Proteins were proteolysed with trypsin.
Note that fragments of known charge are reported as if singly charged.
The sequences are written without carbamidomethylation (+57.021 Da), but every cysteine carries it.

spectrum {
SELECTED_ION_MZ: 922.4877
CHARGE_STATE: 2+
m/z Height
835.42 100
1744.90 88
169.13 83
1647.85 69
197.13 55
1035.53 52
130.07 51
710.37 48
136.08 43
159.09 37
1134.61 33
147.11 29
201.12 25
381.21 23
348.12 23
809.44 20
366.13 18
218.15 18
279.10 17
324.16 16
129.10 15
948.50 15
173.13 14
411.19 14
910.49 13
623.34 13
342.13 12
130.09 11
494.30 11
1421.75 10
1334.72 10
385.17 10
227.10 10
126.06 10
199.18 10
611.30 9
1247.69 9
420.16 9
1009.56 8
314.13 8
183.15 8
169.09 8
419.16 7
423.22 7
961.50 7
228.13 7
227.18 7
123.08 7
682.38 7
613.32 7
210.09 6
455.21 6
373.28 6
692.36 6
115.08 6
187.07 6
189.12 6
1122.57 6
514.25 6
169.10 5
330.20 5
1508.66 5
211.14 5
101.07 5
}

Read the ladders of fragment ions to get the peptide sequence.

The neutral mass of the precursor (m/z 922.4877, 2+) is 1842.961 Da.

Take water plus a proton (19.018) as the start and read the y series from the C-terminus:
y1 147.11: +128.09 = K
y2 218.15: +71.04 = A
y3 381.21: +163.06 = Y
y4 494.30: +113.09 = L/I
y5 623.34: +129.04 = E
y7 835.42: +212.08 = a gap, perhaps D + P
y8 948.50: +113.08 = L/I
y9 1035.53: +87.03 = S
y10 1134.61: +99.08 = V
y11 1247.69: +113.08 = L/I
y12 1334.72: +87.03 = S
y13 1421.75: +87.03 = S
y15 1647.85: +226.10 = a gap, perhaps E + P
y16 1744.90: +97.05 = P
Delta (MH+ - last y): 99.07 = V

Reading from the N-terminal end, the b series starts at a proton (1.007):
b2 197.13: +196.12 = a gap, perhaps P + V
b4 423.22: +226.09 = a gap, perhaps E + P
b ion 710.37: +287.15 = a gap, perhaps M + R
b ion 809.44: +99.07 = V
b ion 1009.56: +200.12 = a gap, perhaps L/I + S, or T + V

Sequence with mass gaps: VP(226.09 Da)SSLVSL(212.08 Da)ELYAK. L is written for L/I.

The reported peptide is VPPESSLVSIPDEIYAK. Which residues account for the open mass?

PE accounts for the 226.09 gap (calc. 226.095).
PD accounts for the 212.08 gap (calc. 212.080).
Peptide mass: 1842.961 Da (calculated).

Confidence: 0.99
Peaks accounted for: 835.42 [y7], 1744.90 [y16], 169.13 [a2], 1647.85 [y15], 197.13 [b2], 1035.53 [y9], 710.37 [b7], 136.08 [immonium Y], 1134.61 [y10], 147.11 [y1], 201.12 [y2-NH3], 381.21 [y3], 809.44 [b8], 218.15 [y2], 324.16 [int. PPE], 129.10 [y1-H2O], 948.50 [y8], 411.19 [int. PPES], 623.34 [y5], 342.13 [int. PDE], 130.09 [y1-NH3], 494.30 [y4], 1421.75 [y13], 1334.72 [y12], 227.10 [int. PE], 611.30 [int. PPESSL], 1247.69 [y11], 1009.56 [b10], 314.13 [int. PES], 183.15 [int. IP-CO], 423.22 [b4], 682.38 [a7], 613.32 [int. PESSLV], 455.21 [int. IPDE], 692.36 [b7-H2O], 514.25 [int. PESSL], 211.14 [int. IP]